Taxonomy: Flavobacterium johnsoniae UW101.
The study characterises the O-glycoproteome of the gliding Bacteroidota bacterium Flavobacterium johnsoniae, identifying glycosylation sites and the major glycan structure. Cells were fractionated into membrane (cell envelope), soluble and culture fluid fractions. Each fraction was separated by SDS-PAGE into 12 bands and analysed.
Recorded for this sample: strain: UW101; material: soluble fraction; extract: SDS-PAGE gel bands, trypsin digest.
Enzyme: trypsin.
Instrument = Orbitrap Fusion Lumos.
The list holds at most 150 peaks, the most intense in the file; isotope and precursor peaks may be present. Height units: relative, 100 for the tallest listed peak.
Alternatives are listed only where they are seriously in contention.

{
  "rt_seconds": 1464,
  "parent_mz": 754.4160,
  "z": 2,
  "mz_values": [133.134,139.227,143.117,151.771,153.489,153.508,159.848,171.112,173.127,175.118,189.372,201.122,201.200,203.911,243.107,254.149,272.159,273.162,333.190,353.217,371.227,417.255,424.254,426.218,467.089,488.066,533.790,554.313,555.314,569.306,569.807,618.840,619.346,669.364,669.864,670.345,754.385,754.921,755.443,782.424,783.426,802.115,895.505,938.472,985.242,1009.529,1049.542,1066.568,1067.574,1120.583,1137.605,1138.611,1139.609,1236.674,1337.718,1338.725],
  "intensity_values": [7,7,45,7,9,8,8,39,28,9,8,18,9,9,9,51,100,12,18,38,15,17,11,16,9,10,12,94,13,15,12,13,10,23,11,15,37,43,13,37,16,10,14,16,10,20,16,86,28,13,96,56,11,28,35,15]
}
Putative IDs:
- AVTVAGNLLDHNRK: 0.99
Modified residues: none | Elemental formula: C64H110N22O20 | Calculated mass: 1506.8267 Da | Mass error: -6.1 ppm | Intensity explained: 78% | From protein: Methionine synthase (Fjoh_1510, A5FJS4) | Protein positions: 531-544 | Species: Flavobacterium johnsoniae | Measured neutral mass: 1506.817 Da
Labelled peaks: 272.159 is b3; 1137.605 is y10; 554.313 is y4; 1066.568 is y9; 1138.611 is y10 isotope; 254.149 is b3-H2O; 143.117 is a2; 171.112 is b2; 353.217 is b4-H2O; 782.424 is y6; 1337.718 is y12; 1236.674 is y11; 173.127 is internal-VT-CO; 1067.574 is y9 isotope; 669.364 is y12^2+; 201.122 is internal-VT; 417.255 is y3; 783.426 is y6 isotope; 1049.542 is y9-NH3; 1338.725 is y12 isotope; 569.306 is y10^2+; 371.227 is b4; 895.505 is y7; 618.840 is y11^2+; 1120.583 is y10-NH3; 555.314 is y4 isotope; 533.790 is y9^2+; 273.162 is b3 isotope; 569.807 is y10^2+ isotope; 669.864 is y12^2+ isotope; 424.254 is b5-H2O; 1139.609 is y10 2nd isotope; 619.346 is y11^2+ isotope; 243.107 is internal-AGN